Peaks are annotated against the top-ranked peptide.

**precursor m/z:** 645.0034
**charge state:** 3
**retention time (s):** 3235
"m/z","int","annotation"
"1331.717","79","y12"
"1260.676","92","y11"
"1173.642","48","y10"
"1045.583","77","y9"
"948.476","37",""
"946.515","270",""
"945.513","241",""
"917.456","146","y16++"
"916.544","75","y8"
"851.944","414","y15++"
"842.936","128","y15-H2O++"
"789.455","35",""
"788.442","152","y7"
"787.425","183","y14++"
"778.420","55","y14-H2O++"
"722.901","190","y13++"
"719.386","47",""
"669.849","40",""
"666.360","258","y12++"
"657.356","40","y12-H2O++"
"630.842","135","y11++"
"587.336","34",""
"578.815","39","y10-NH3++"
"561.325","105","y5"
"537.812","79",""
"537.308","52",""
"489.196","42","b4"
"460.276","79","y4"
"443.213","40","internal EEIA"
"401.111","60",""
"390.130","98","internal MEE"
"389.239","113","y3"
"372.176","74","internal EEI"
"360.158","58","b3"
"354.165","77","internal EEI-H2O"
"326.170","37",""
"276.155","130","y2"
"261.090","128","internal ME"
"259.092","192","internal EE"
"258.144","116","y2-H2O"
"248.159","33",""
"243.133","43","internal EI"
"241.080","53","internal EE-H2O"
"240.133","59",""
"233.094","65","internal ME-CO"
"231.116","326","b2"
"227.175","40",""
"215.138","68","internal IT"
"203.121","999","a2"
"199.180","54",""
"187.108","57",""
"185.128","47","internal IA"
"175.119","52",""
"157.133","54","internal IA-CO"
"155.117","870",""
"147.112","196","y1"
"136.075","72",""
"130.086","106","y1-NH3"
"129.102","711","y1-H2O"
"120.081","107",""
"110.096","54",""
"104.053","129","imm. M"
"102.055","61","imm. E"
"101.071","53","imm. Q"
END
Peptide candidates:
* VMEEIASQEKNITALEK, probability 0.99
PTMs: none; Chemical formula: C82H141N21O30S; Monoisotopic mass: 1931.9874 Da; Bonds covered: 15 of 16; Residues the ladder does not order: N11-I12

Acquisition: The sample was taken from Homo sapiens. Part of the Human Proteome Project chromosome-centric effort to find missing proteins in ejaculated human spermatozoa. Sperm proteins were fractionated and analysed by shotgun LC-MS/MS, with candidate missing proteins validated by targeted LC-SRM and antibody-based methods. Recorded for this sample: material: ejaculated spermatozoa. Digestion of the proteins employed trypsin. The fragments were produced by HCD.